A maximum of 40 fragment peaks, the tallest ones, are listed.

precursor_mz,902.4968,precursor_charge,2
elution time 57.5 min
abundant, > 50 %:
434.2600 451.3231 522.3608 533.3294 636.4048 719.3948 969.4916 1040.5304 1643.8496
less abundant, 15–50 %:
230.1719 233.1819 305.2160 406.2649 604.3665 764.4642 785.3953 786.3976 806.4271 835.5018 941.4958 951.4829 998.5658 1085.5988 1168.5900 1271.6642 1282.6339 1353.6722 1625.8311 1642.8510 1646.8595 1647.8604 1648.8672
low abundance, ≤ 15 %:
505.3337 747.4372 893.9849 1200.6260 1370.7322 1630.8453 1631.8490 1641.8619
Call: [TMTpro]-EVADSYAQNAK[TMTpro]
Chance of being right: 99%
Modified residues: a TMTpro tag on the N-terminus and a TMTpro tag on K11 | Elemental formula: C66[13C]14H128N16[15N]4O26 | Error: +7.2 ppm | Explained intensity: 75% | Backbone bonds with an ion: 10 of 10 | Protein: STING ER exit protein (Steep1, Q8VDP2) | Taxon: Mus musculus | Observed mass: 1802.979 Da
Fragment annotation: 305.2160 [cleaved tag] | 406.2649 [a1] | 434.2600 [b1] | 451.3231 [y1] | 505.3337 [a2] | 522.3608 [y2] | 533.3294 [b2] | 604.3665 [b3] | 636.4048 [y3] | 719.3948 [b4] | 747.4372 [y4-NH3] | 764.4642 [y4] | 806.4271 [b5] | 835.5018 [y5] | 893.9849 [prec-NH3++] | 941.4958 [a6] | 951.4829 [b6-H2O] | 969.4916 [b6] | 998.5658 [y6] | 1040.5304 [b7] | 1085.5988 [y7] | 1168.5900 [b8] | 1200.6260 [y8] | 1271.6642 [y9] | 1282.6339 [b9] | 1353.6722 [b10] | 1370.7322 [y10]

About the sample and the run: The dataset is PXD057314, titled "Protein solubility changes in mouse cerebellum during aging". Derived from Mus musculus. The peptides come from proteins digested with trypsin. Instrument: Orbitrap Exploris 480; fragmentation: HCD.